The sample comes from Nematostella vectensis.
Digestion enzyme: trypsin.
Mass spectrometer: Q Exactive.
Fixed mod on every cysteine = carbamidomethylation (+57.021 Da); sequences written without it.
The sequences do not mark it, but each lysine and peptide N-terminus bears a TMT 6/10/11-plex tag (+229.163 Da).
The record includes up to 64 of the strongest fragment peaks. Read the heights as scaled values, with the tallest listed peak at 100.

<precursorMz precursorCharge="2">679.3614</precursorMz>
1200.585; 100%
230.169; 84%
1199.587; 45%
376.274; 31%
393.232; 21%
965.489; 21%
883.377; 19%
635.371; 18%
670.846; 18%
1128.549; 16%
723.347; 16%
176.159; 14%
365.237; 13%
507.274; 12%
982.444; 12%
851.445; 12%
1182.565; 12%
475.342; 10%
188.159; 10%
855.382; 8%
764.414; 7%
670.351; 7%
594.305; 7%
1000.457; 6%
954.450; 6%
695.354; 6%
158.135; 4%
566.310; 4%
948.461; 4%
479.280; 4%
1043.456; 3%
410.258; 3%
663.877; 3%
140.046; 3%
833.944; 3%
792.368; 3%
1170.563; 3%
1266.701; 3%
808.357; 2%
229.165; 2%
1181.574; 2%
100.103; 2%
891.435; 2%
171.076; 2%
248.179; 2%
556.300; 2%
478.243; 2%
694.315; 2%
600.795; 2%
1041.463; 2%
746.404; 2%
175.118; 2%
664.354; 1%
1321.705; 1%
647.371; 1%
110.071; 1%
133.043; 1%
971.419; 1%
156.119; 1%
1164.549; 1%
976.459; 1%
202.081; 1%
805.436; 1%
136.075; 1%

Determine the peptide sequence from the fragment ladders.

The neutral mass calculated from the precursor m/z 679.3614 and charge 2+ is 1356.708 Da.

The y series goes from the C-terminus, and its starting value is water plus a proton (19.018):
y1 376.274: +357.256 = K(+229.16)
y2 475.342: +99.068 = V
y3 635.371: +160.029 = C(+57.02)
y4 764.414: +129.043 = E
y5 851.445: +87.031 = S
y6 965.489: +114.044 = N
Between the last y ion and the whole peptide (MH+): 392.23 = Y with the terminal +229.16

Take a proton (1.007) as the start and read the b series from the N-terminus:
b1 393.232: +392.225 = Y with the terminal +229.16
b2 507.274: +114.042 = N
b3 594.305: +87.031 = S
b4 723.347: +129.042 = E
b5 883.377: +160.030 = C(+57.02)
b6 982.444: +99.067 = V
Remaining mass between the last b ion and MH+ - H2O: 357.26 = K(+229.16)

It matches YNSECVK, which is 1356.711 Da by calculation.

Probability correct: 99%
Marked peaks: immonium C(cam) = 133.043; immonium Y = 136.075; tag ion = 230.169; a1 = 365.237; y1 = 376.274; b1 = 393.232; y2 = 475.342; a2 = 479.280; b2 = 507.274; a3 = 566.310; b3 = 594.305; y3 = 635.371; parent-H2O²⁺ = 670.351; parent-NH3²⁺ = 670.846; a4 = 695.354; b4 = 723.347; y4-H2O = 746.404; y4 = 764.414; y5 = 851.445; a5 = 855.382; b5 = 883.377; y6-NH3 = 948.461; a6 = 954.450; y6 = 965.489; b6 = 982.444